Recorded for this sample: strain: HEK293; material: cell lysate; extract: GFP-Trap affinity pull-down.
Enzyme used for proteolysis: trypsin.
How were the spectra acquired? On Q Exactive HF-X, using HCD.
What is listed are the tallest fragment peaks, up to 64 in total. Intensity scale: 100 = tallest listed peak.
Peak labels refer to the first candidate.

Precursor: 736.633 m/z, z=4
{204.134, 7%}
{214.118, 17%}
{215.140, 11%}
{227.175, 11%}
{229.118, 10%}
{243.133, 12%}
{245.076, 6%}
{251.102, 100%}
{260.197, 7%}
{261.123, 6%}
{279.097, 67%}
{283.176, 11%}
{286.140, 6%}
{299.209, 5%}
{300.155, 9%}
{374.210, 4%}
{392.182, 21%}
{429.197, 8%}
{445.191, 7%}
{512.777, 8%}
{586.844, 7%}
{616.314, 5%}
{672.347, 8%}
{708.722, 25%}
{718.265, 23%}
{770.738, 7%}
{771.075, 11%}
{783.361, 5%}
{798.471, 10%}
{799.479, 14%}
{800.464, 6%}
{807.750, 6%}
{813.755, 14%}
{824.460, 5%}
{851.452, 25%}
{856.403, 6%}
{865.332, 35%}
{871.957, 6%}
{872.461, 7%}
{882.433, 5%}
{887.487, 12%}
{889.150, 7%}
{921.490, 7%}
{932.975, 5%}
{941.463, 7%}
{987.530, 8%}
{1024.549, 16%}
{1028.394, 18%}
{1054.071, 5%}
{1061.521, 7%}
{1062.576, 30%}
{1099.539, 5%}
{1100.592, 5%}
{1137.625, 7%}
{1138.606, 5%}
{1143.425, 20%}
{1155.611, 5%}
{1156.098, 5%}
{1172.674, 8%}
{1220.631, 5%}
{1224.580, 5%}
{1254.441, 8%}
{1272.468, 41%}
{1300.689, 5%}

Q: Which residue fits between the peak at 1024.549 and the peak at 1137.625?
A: Peak-to-peak difference 113.076; matches leucine or isoleucine (L/I), residue mass 113.084.

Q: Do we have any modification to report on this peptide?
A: No reportable modification.

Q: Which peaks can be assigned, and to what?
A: internal LT at 215.14 | internal IL at 227.18 | internal LE at 243.13 | a2 at 251.10 | y2 at 260.20 | b2 at 279.10 | internal PGK at 283.18 | internal LEG at 300.16 | b3 at 392.18 | internal LEGE at 429.20 | y8++ at 512.78 | y18+++ at 708.72 | y20+++ at 770.74 | y20+++ 13C at 771.08 | y6 at 800.46 | y21+++ at 813.76 | y22+++ at 851.45 | y14++ at 871.96 | y14++ 13C at 872.46 | y7 at 887.49 | y23+++ at 889.15 | y15++ at 921.49 | y8 at 1024.55 | y18-NH3++ at 1054.07 | y18++ at 1062.58 | y9 at 1137.63 | y20++ at 1155.61 | y10 at 1300.69

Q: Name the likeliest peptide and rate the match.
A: DYILEGEPGKVSNLQYLHSYLTYIK [firm, 99%]

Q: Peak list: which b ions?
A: b2 and b3.

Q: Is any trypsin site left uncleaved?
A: It contains 1, located after K10.

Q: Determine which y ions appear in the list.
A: y2, y6, y7, y8, y9, y10, y14, y15, y18, y20, y21, y22 and y23.